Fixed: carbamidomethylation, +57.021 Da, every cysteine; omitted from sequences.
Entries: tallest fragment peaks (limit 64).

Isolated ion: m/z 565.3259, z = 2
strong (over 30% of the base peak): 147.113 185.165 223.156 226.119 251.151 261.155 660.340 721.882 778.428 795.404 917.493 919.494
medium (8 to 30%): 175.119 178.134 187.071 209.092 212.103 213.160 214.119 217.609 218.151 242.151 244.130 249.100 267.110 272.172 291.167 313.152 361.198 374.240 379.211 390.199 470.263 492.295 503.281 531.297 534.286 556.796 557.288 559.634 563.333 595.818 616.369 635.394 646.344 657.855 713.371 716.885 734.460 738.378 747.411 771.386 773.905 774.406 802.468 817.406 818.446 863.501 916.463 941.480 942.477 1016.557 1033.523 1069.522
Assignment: IVDSVIEQVK (prob. 0.99)
Modifications: none
Chemical formula: C50H88N12O17
Cleavages seen: 7 of 9
Protein: A-kinase anchoring protein 13 (AKAP13, A0A3Q1MRE3)
Location: 1277-1286
Protein's organism: Bos taurus
Peak identities:
| m/z | ion |
|---|---|
| 147.113 | y1 |
| 185.165 | a2 |
| 213.160 | b2 |
| 374.240 | y3 |
| 503.281 | y4 |
| 616.369 | y5 |
| 802.468 | y7 |
| 917.493 | y8 |
| 1016.557 | y9 |

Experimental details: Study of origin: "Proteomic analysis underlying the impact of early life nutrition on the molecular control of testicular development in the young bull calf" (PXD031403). Source organism: Bos taurus. The sample: material: testes parenchyma. The digesting enzyme was trypsin. MS instrument: Q Exactive | fragmentation: HCD.